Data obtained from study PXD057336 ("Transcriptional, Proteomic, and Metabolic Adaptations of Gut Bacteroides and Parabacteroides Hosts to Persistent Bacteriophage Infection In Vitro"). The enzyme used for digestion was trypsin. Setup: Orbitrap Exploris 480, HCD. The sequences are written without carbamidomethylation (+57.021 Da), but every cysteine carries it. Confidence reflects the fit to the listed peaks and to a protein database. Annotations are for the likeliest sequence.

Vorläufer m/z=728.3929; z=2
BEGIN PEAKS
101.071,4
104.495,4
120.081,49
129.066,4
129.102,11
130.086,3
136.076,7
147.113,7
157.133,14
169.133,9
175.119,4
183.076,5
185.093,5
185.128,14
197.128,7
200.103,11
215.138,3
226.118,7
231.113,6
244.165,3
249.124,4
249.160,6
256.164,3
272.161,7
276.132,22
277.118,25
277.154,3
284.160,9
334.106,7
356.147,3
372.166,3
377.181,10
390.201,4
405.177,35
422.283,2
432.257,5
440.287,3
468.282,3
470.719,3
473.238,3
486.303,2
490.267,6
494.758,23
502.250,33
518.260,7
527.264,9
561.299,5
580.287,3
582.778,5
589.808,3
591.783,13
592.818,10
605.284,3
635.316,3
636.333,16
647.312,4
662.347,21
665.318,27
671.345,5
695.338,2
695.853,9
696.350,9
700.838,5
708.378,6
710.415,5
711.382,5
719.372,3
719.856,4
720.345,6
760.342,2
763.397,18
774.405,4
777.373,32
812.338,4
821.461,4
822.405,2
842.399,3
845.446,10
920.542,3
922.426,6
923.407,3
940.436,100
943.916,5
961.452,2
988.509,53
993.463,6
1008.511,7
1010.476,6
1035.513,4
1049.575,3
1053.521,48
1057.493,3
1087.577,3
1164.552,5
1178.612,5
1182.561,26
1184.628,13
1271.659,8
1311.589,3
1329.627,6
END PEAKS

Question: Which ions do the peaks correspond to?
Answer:
147.11	y1
763.40	y6
988.51	y8
494.76	y8++
1087.58	y9
1184.63	y10
592.82	y10++
1271.66	y11
636.33	y11++
185.13	b2
272.16	b3
468.28	b5
129.10	y1-H2O
130.09	y1-NH3
277.15	y2-NH3
157.13	a2
244.17	a3
440.29	a5
284.16	int. SPV
695.34	int. PQPEDK
101.07	Imm-Q
120.08	Imm-F

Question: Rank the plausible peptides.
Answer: AISPVPQPEDKFK, confident
Likely co-fragmented peptide: GAFEIYDTEREK (2+), giving b2 129.07, b3 276.13, b4 405.18, y3 432.26, b5 518.26, y4 561.30, y5 662.35, y6 777.37, y7 940.44, y8 1053.52, y9 1182.56, b11 1311.59, y10 1329.63